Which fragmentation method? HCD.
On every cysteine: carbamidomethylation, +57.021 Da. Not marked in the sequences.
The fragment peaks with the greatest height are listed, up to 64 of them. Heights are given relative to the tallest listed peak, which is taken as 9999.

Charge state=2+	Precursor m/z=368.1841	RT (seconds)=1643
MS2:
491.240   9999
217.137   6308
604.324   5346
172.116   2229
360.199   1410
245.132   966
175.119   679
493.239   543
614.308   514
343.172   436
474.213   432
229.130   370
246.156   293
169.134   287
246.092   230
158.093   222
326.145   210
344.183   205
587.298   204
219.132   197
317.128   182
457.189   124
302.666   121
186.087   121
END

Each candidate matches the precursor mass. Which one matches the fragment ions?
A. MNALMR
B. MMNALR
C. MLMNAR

Answer: C
Compare the matched b and y ions: 5 for A, 3 for B and 7 for C.

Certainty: 0.99
What each peak is:
158.093,y1-NH3
175.119,y1
186.087,NA internal
217.137,a2
229.130,y2-NH3
245.132,b2
246.092,MN internal
246.156,y2
302.666,y5++
317.128,MNA internal
343.172,y3-NH3
360.199,y3
474.213,y4-NH3
491.240,y4
587.298,y5-NH3
604.324,y5